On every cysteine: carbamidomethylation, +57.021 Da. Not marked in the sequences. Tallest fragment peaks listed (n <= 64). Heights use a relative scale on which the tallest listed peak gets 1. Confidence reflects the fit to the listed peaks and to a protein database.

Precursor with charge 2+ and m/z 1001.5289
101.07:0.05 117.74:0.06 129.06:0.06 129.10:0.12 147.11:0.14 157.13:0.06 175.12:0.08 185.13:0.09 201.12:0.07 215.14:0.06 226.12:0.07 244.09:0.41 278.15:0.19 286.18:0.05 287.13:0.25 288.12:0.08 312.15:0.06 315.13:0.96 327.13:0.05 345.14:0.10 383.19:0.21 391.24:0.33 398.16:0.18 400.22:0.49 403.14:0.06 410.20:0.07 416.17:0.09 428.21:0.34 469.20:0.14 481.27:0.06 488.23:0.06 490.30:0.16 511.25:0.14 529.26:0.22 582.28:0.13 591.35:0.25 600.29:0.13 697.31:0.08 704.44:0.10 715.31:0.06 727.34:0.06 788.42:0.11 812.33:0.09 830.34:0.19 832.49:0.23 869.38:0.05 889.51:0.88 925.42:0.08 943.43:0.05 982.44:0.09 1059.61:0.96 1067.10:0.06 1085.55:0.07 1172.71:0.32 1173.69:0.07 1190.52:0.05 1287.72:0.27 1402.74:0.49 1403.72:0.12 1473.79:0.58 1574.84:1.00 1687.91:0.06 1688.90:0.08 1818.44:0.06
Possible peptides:
1. AGDAITADDLGIGGALTVLMK [high]
Mods: none
Theoretical neutral mass: 2001.0452 Da
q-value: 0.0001
Protein: formate--tetrahydrofolate ligase (Mp_7g15390, A0AAF6BZV5)
Species: Marchantia polymorpha
Neutral mass: 2001.043 Da
Order not shown by the fragments: A1-G2, G11-I12, G14-A15
Fragment ions:
101.07:0.05 [a2] 117.74:0.06 [?] 129.06:0.06 [b2] 129.10:0.12 [y1-H2O] 147.11:0.14 [y1] 157.13:0.06 [int. AI-CO] 175.12:0.08 [?] 185.13:0.09 [int. AI] 201.12:0.07 [int. TV] 215.14:0.06 [int. IT] 226.12:0.07 [?] 244.09:0.41 [b3] 278.15:0.19 [y2] 286.18:0.05 [int. AIT] 287.13:0.25 [a4] 288.12:0.08 [int. TAD] 312.15:0.06 [?] 315.13:0.96 [b4] 327.13:0.05 [?] 345.14:0.10 [?] 383.19:0.21 [?] 391.24:0.33 [y3] 398.16:0.18 [?] 400.22:0.49 [a5] 403.14:0.06 [int. TADD] 410.20:0.07 [b5-H2O] 416.17:0.09 [?] 428.21:0.34 [b5] 469.20:0.14 [?] 481.27:0.06 [?] 488.23:0.06 [?] 490.30:0.16 [y4] 511.25:0.14 [b6-H2O] 529.26:0.22 [b6] 582.28:0.13 [b7-H2O] 591.35:0.25 [y5] 600.29:0.13 [b7] 697.31:0.08 [b8-H2O] 704.44:0.10 [y6] 715.31:0.06 [b8] 727.34:0.06 [?] 788.42:0.11 [?] 812.33:0.09 [b9-H2O] 830.34:0.19 [b9] 832.49:0.23 [y8] 869.38:0.05 [?] 889.51:0.88 [y9] 925.42:0.08 [b10-H2O] 943.43:0.05 [b10] 982.44:0.09 [b11-H2O] 1059.61:0.96 [y11] 1067.10:0.06 [?] 1085.55:0.07 [?] 1172.71:0.32 [y12] 1173.69:0.07 [?] 1190.52:0.05 [?] 1287.72:0.27 [y13] 1402.74:0.49 [y14] 1403.72:0.12 [?] 1473.79:0.58 [y15] 1574.84:1.00 [y16] 1687.91:0.06 [y17] 1688.90:0.08 [?] 1818.44:0.06 [?]

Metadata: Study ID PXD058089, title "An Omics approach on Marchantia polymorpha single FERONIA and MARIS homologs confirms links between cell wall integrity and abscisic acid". Taxon: Marchantia polymorpha. Sample details: run type: fraction series; material: thallus with rhizoids; pooled conditions: Tak-1, Tak-2, Mpfer-1, Mpmri-1; extract: strong cation exchange fractionation; fraction: SCX fraction 6. Digestion: trypsin. Spectra from Q Exactive Plus, fragmentation method HCD.